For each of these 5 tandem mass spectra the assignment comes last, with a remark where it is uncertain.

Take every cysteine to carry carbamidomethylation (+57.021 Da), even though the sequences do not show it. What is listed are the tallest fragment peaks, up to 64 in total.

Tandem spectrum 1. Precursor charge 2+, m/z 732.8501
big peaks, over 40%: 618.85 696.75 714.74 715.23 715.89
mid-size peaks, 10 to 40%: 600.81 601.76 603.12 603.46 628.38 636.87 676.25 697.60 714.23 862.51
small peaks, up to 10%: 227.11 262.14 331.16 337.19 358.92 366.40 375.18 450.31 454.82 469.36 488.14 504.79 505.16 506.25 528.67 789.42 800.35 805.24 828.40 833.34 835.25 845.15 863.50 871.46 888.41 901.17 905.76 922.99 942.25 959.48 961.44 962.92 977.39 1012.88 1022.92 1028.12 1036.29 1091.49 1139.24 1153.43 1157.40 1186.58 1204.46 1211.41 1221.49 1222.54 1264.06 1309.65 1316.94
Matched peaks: 262.14 (y2), 375.18 (y3), 862.51 (y7), 977.39 (y8), 1221.49 (y10), 488.14 (b4), 603.46 (b5), 833.34 (b7), 961.44 (b8), 959.48 (y8-H2O), 1204.46 (y10-NH3), 227.11 (b2-NH3), 1186.58 (b10-NH3), 636.87 (b11-H2O++), 331.16 (a3), 676.25 (a6), 805.24 (a7), 863.50 (y7 iso1), 1222.54 (y10 iso1)
Rank 1: SRDEDTEKEISR - strong
Mass error: +0.3 ppm | Share of listed intensity explained: 21% | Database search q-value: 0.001

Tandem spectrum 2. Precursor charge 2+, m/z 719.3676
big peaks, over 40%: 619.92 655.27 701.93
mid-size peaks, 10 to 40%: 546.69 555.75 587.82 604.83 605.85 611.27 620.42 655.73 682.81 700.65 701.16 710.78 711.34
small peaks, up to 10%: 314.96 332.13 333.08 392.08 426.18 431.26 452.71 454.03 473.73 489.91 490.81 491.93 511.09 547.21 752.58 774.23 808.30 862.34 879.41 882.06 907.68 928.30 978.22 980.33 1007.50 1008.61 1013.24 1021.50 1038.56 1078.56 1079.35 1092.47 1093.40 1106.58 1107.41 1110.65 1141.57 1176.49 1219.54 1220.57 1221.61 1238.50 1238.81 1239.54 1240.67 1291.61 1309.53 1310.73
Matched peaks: 332.13 (y3), 431.26 (y4), 1238.50 (y11), 619.92 (y11++), 1309.53 (y12), 655.27 (y12++), 1007.50 (b9), 1106.58 (b10), 1221.61 (y11-NH3), 711.34 (prec-NH3++), 1008.61 (b9 iso1), 1107.41 (b10 iso1)
Rank 1: KAPGRCSSYVNAK - very strong
Mass error: +0.8 ppm | Share of listed intensity explained: 34% | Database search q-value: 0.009

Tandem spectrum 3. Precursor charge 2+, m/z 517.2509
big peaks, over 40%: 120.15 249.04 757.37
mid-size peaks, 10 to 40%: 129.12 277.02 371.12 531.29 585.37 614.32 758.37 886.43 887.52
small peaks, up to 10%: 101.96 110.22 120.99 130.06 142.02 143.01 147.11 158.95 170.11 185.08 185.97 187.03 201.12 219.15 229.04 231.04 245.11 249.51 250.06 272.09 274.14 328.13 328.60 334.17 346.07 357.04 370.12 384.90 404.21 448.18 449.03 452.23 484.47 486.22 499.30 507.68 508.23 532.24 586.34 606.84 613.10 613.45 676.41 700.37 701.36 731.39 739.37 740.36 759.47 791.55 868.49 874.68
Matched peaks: no ion series assigned
Rank 1: no confident match

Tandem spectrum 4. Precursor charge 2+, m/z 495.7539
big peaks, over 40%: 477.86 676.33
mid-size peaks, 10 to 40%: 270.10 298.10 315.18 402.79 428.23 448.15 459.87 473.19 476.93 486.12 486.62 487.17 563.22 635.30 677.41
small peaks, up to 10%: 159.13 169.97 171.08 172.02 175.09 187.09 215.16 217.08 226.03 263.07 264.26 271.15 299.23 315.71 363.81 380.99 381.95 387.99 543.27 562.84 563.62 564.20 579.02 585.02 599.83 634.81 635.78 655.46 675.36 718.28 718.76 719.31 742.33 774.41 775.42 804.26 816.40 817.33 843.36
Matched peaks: 175.09 (y1), 448.15 (y4), 563.22 (y5), 676.33 (y6), 402.79 (y7++), 315.18 (b2), 428.23 (b3), 543.27 (b4), 816.40 (b7), 298.10 (b2-NH3), 486.62 (prec-H2O++), 677.41 (y6 iso1)
Rank 1: WKIDGSER - strong
Mass error: +0.2 ppm | Share of listed intensity explained: 39% | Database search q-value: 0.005

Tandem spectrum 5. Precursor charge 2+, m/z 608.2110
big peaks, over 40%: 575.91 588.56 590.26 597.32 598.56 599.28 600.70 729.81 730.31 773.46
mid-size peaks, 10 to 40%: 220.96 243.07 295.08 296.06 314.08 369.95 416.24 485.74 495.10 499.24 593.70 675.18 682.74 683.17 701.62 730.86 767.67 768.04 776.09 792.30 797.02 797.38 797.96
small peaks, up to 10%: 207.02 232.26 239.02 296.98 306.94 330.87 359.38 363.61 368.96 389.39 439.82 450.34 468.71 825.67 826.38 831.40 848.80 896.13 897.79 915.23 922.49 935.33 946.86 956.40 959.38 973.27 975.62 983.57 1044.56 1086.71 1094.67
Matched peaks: no ion series assigned
Rank 1: no confident match

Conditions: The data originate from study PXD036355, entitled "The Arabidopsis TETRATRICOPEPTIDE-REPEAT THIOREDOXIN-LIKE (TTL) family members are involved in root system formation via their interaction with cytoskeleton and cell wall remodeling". Taxon: Arabidopsis thaliana. The study examines how TTL3 and related TTL family members in Arabidopsis control lateral root formation, brassinosteroid response and cell wall properties. For proteomics, TTL3-GFP complexes were immunoprecipitated from seedlings and compared with free GFP controls to identify interacting proteins. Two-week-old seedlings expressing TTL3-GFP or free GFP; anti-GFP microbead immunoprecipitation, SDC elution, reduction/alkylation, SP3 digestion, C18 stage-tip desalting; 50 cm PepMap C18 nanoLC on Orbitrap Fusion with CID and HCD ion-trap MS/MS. Peptides were produced with trypsin as the protease. Measured on Orbitrap Fusion. The fragment scans are low resolution (about ±0.5 m/z).